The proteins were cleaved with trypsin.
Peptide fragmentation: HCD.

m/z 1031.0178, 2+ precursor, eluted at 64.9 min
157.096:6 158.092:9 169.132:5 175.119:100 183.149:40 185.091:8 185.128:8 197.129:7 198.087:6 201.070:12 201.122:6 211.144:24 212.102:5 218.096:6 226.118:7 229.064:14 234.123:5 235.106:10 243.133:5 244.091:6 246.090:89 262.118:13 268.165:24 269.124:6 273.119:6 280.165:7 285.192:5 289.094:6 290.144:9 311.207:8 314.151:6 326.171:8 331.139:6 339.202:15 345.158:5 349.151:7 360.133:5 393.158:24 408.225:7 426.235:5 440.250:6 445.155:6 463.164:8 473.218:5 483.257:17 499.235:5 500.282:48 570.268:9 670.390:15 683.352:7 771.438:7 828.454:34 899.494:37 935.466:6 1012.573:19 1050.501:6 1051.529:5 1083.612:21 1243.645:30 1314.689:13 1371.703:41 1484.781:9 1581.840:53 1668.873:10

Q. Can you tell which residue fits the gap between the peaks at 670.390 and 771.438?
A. They sit 101.048 apart, and that matches threonine (T) (residue mass 101.048).

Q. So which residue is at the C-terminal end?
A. Arginine (R)

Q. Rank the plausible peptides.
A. MNFSPLGAC[Carbamidomethyl]ALAGTGLPIDR
Certainty: confident, 99%

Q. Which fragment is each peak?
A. 175.119 y1 +R | 290.144 y2 +D | 500.282 y4 +PI | 670.390 y6 +GL | 771.438 y7 +T | 828.454 y8 +G | 899.494 y9 +A | 1012.573 y10 +L | 1083.612 y11 +A | 1243.645 y12 +C[Carbamidomethyl] | 1314.689 y13 +A | 1371.703 y14 +G | 1484.781 y15 +L | 1581.840 y16 +P | 1668.873 y17 +S | 246.090 b2 +MN | 393.158 b3 +F | 158.092 y1-NH3 | 273.119 y2-NH3 | 483.257 y4-NH3 | 229.064 b2-NH3 | 463.164 b4-NH3 | 218.096 a2 | 157.096 internal SP-CO | 183.149 internal PL-CO | 185.091 internal SP | 185.128 internal AL | 211.144 internal PL | 234.123 internal NF-CO | 235.106 internal FS | 262.118 internal NF | 268.165 internal PLG | 289.094 internal GAC[Carbamidomethyl] | 326.171 internal PID | 331.139 internal NFS-H2O | 339.202 internal PLGA | 345.158 internal C[Carbamidomethyl]AL | 349.151 internal NFS | 360.133 internal GAC[Carbamidomethyl]A | 499.235 internal PLGAC[Carbamidomethyl] | 570.268 internal PLGAC[Carbamidomethyl]A